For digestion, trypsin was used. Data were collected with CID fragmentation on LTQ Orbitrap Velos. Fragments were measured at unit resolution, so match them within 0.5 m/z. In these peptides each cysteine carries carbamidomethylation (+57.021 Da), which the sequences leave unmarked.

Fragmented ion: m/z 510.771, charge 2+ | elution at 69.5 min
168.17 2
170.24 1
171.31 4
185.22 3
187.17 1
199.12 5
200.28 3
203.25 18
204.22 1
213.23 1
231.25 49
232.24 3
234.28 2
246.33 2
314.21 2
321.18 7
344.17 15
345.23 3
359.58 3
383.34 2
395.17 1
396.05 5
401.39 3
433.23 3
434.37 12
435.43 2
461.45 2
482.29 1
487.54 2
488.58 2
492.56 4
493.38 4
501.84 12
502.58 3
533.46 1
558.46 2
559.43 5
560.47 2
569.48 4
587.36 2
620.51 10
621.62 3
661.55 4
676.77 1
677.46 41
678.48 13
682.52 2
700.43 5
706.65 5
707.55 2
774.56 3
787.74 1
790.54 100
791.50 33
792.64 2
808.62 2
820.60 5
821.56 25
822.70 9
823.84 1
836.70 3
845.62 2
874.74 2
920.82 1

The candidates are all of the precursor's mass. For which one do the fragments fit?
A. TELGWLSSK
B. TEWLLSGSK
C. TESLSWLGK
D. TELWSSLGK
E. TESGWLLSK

Answer: A

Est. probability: 0.99
Peaks accounted for: 321.18: y(3)+; 434.37: y(4)+; 620.51: y(5)+; 677.46: y(6)+; 790.54: y(7)+; 396.05: y(7)++; 231.25: b(2)+; 344.17: b(3)+; 401.39: b(4)+; 587.36: b(5)+; 700.43: b(6)+; 383.34: b(4)-H2O+; 569.48: b(5)-H2O+; 203.25: a(2)+; 559.43: a(5)+; 501.84: p-H2O++; 435.43: y(4)+ 13C; 621.62: y(5)+ 13C; 678.48: y(6)+ 13C; 791.50: y(7)+ 13C